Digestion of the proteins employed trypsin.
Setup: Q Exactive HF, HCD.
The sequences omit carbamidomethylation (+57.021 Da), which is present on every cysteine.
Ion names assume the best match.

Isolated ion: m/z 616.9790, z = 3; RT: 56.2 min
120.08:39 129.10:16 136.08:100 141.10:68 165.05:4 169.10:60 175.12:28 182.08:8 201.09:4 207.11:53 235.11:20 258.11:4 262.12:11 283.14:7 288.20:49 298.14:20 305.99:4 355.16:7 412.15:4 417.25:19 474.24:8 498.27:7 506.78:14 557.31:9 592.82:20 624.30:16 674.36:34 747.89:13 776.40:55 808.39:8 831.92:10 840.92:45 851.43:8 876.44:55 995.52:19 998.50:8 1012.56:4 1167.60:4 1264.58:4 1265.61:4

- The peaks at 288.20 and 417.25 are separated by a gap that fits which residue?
  The two peaks differ by 129.05; this matches glutamate (E), residue mass 129.04.

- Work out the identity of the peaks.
  120.08: immonium F
136.08: immonium Y
141.10: a2
169.10: b2
175.12: y1
201.09: AE internal
207.11: YA-CO internal
235.11: YA internal
258.11: AEG internal
288.20: y2
298.14: b3
355.16: b4
417.25: y3
498.27: y9-NH3^2
506.78: y9^2
557.31: y10^2
592.82: y11^2
674.36: y12^2
747.89: y13^2
776.40: y14^2
831.92: y15-H2O^2
840.92: y15^2
876.44: y16^2
995.52: y9-NH3
1012.56: y9

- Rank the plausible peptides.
  1) PAEGFYATPGLGRDEIR (confidence 0.99)

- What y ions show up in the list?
  y1, y2, y3, y9, y10, y11, y12, y13, y14, y15 and y16.